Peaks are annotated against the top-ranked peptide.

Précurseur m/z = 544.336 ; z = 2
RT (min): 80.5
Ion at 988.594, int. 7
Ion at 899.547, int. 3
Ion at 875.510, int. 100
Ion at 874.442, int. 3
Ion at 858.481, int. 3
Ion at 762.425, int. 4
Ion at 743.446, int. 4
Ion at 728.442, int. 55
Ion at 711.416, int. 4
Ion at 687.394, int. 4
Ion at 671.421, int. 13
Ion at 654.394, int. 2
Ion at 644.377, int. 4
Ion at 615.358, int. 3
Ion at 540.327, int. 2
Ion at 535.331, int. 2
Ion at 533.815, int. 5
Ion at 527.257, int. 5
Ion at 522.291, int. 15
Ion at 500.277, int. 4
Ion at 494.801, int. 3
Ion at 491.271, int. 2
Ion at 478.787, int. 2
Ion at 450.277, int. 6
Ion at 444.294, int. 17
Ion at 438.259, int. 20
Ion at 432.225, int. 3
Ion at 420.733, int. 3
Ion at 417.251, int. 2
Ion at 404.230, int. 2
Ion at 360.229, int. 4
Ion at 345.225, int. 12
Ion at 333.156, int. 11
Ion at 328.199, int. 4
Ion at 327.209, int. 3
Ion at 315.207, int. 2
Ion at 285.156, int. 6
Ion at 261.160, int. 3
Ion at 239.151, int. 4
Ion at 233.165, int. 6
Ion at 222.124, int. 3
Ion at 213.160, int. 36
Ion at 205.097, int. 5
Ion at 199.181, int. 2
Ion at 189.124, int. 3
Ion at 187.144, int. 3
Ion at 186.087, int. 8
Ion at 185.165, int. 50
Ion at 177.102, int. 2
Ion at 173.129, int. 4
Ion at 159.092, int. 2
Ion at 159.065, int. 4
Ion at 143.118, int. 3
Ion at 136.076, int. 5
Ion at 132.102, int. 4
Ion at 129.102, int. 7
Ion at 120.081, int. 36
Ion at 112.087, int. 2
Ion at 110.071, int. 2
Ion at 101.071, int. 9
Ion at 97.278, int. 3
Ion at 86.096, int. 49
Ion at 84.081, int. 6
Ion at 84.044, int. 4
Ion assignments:
875.510	y8
728.442	y7
185.165	a2
86.096	Imm-L/I
120.081	Imm-F
213.160	b2
438.259	y8++
444.294	y4
671.421	y6
345.225	y3
333.156	internal FGQ
101.071	Imm-Q
186.087	internal GQ
988.594	y9
450.277	b8++
233.165	internal LF-CO
285.156	internal GQV
205.097	internal FG
132.102	y1
84.044	Imm-Q-NH3
328.199	y3-NH3
360.229	b3
711.416	y7-NH3
644.377	b6
743.446	b7
432.225	internal FGQV
899.547	b8
189.124	y2
858.481	y8-NH3
494.801	y9++
261.160	internal LF
654.394	y6-NH3
112.087	Imm-R-NH3
177.102	internal FG-CO
478.787	b9++
535.331	p-H2O++
417.251	b4
Peptide call: VLFGQVVRGL
Match confidence: firm
Modified residues: none | Formula: C51H86N14O12 | Explained intensity: 83% | Cleavages seen: 8 of 9 | From protein: Mitochondrial potassium channel ATP-binding subunit (ABCB8, Q9NUT2) | Species: Homo sapiens | Precursor neutral mass: 1086.657 Da | Stretches of unproven order: Q5-V6

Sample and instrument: The sample derives from Homo sapiens. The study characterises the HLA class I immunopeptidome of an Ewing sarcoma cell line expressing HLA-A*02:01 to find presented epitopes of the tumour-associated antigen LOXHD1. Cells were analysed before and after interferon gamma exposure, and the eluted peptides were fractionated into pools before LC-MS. The sample: run type: fraction series; strain: SK-N-MC expressing HLA-A*02:01; material: cells; health: Ewing sarcoma; treatment: interferon gamma; dose: 100 IU/mL; time: 24 h; extract: HLA class I peptides (bb7.2 immunoprecipitation); fraction: 1. No protease was used to prepare these peptides. Tandem mass spectra were obtained on Orbitrap Fusion by means of HCD fragmentation.